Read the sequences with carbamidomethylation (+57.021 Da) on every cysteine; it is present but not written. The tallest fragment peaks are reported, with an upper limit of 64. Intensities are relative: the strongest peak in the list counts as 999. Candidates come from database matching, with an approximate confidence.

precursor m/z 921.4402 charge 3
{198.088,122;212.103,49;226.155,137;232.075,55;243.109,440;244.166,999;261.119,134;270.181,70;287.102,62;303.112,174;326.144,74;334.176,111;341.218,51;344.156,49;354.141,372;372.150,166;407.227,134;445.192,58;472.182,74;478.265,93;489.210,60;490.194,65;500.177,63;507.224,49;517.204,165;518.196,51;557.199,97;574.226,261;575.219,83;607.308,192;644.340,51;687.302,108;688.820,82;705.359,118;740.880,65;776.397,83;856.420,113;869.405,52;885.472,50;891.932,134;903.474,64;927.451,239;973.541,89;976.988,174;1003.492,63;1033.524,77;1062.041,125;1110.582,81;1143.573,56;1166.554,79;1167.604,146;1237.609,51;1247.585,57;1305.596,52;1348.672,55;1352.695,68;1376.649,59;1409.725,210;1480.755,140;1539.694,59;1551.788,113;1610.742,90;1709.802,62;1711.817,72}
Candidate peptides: no peptide assigned
Precursor neutral mass: 2761.299 Da

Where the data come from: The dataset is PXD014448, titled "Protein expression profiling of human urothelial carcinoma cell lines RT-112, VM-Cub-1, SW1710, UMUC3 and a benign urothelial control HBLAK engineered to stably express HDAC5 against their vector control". Sample organism: Homo sapiens. Recorded for this sample: strain: RT-112; material: cultured cells; genotype: HDAC5 overexpression (lentiviral); health: urothelial carcinoma; medium: DMEM GlutaMAX with 10% fetal calf serum. The proteins were cleaved with trypsin. Data were collected with HCD fragmentation on Q Exactive.